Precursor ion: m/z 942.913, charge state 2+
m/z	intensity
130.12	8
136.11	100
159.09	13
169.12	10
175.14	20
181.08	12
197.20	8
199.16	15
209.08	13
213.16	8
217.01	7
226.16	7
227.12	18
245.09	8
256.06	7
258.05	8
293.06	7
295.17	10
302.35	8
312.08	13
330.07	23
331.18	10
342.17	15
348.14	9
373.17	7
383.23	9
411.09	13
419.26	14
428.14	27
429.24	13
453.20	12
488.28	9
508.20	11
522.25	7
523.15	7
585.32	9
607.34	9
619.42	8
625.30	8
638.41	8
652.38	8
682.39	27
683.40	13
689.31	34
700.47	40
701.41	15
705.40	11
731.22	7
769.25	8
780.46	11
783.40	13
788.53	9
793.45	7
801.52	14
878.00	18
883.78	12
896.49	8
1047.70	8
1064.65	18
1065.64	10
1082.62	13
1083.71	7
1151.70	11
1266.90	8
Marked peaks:
- 175.14: y1+
- 197.20: b2-H3PO4+
- 295.17: b2+
- 419.26: y3+
- 488.28: y4-H2O+
- 585.32: y5-H2O+
- 625.30: y11++
- 682.39: y6-H2O+
- 700.47: y6+
- 701.41: y6+ M+1
- 705.40: b6-H3PO4+
- 783.40: y7-H2O+
- 801.52: y7+
- 896.49: y8-H2O+
- 1064.65: y10-H2O+
- 1065.64: y10-H2O+ M+1
- 1082.62: y10+
- 1083.71: y10+ M+1
- 1151.70: y11-H3PO4+
Putative IDs:
- LT[Phospho]PEDS[Phospho]PALTPPSPFR [speculative, 35%]
- LTPEDS[Phospho]PALTPPS[Phospho]PFR [speculative, 35%]
- LT[Phospho]PEDSPALTPPS[Phospho]PFR [speculative, 10%]
- LT[Phospho]PEDSPALT[Phospho]PPSPFR [speculative, 10%]
Protein's organism: Mus musculus

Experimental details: The biological source of the sample is Mus musculus. For these measurements the instrument was Orbitrap Fusion Lumos. Fragment tolerance: 0.5 m/z.